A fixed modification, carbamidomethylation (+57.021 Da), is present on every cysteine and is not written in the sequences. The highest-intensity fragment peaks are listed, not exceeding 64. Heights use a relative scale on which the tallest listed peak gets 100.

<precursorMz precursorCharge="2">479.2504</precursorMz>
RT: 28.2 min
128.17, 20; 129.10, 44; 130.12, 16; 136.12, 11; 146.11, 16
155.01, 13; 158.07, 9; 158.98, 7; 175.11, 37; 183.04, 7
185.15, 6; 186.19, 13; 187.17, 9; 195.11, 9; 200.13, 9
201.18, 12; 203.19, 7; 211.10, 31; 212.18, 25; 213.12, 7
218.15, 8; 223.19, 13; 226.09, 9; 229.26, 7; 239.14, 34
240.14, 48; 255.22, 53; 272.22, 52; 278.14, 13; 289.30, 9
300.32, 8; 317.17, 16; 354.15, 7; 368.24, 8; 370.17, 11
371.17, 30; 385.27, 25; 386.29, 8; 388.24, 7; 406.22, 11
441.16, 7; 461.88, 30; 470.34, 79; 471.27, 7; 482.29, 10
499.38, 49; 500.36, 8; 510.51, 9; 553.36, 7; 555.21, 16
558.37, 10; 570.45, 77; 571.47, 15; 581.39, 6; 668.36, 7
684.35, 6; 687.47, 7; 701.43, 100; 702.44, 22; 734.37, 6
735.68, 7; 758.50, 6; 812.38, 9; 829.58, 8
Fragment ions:
- 175.11: y1
- 229.26: a2
- 239.14: b2-18
- 240.14: b2-17
- 255.22: y2-17
- 272.22: y2
- 368.24: y3-17
- 370.17: b3-18
- 371.17: b3-17
- 385.27: y3
- 386.29: y3 isotope
- 388.24: b3
- 441.16: b4-18
- 470.34: parent-18^2
- 482.29: y4-17
- 499.38: y4
- 500.36: y4 isotope
- 553.36: y5-17
- 555.21: b5-18
- 570.45: y5
- 571.47: y5 isotope
- 668.36: b6-18
- 684.35: y6-17
- 701.43: y6
- 702.44: y6 isotope
- 829.58: y7
Leading candidate: QQMANLPR
Probability correct: 99%
Modifications: none; Mass error: +0.1 ppm; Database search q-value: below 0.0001; Precursor neutral mass: 956.486 Da; Order not shown by the fragments: none

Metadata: The analysed material came from Mycolicibacterium smegmatis. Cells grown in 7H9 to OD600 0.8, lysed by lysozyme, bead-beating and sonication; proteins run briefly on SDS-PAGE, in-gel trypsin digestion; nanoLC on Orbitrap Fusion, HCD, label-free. Sample conditions: material: whole cells; medium: Middlebrook 7H9; time: mid-exponential phase (OD600 0.8); genotype: wild type. Proteins were digested with trypsin. Instrument: Orbitrap Fusion. Low-resolution MS/MS; allow 0.5 m/z on fragment masses.